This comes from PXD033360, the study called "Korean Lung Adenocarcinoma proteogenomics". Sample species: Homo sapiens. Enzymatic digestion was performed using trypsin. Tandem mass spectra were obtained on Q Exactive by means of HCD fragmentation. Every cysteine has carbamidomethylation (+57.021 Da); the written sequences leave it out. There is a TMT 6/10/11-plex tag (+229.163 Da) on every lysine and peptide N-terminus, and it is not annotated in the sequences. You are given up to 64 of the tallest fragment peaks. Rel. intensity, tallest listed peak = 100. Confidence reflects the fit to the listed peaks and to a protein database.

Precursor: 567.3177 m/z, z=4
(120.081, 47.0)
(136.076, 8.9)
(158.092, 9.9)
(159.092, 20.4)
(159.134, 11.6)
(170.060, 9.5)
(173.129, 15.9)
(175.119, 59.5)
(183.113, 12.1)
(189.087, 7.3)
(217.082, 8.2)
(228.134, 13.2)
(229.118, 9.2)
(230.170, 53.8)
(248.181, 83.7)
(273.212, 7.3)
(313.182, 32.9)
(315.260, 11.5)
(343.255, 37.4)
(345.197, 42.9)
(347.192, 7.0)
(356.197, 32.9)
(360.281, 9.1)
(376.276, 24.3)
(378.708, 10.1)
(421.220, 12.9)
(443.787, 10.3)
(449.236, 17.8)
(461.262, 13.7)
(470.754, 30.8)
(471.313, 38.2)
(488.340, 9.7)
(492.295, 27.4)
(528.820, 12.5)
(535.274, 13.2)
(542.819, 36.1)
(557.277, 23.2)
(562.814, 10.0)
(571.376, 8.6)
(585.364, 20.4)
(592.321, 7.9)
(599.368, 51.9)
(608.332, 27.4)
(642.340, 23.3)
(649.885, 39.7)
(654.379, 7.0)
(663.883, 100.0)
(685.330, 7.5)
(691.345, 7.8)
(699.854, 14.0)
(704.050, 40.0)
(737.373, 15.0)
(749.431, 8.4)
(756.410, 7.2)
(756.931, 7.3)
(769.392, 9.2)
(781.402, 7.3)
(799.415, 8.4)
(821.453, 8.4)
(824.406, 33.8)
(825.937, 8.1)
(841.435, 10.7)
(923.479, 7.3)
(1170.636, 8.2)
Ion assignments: y_1 +R at 175.119, y_4(2+) +FFR at 313.182, y_6 +SE at 841.435, y_6(2+) at 421.220, y_7(2+) +V at 470.754, y_8(2+) +E at 535.274, y_10(2+) +TL at 642.340, y_11(2+) +D at 699.854, b_1 +L at 343.255, b_2 +Q at 471.313, b_3 +Q at 599.368, b_6(2+) +IRD at 492.295, b_7(2+) +T at 542.819, b_9(2+) +LE at 663.883, b_11(2+) +VS at 756.931, b_12(2+) +E at 821.453, y_1-NH3 at 158.092, y_3-NH3 at 461.262, y_4-NH3 at 608.332, y_5-NH3 at 737.373, y_6-NH3 at 824.406, y_7-NH3 at 923.479, y_11-NH3(2+) at 691.345, y_12-NH3(2+) at 769.392, y_13-NH3(2+) at 825.937, a_1 at 315.260, a_3 at 571.376, prec-H2O(4+) at 562.814, int. DT-CO at 189.087, int. DT at 217.082, int. EV at 229.118, imm. F at 120.081, cleaved tag at 230.170
Suggested sequence: LQQIRDTLEVSEFFRR [almost certain]
Modified residues: only the fixed ones
Chemical formula: C98[13C]4H165N28[15N]O29
Precursor mass error: -0.7 ppm
Share of listed intensity explained: 59%
Bonds covered: 12 of 15
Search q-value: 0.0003
Precursor neutral mass: 2265.242 Da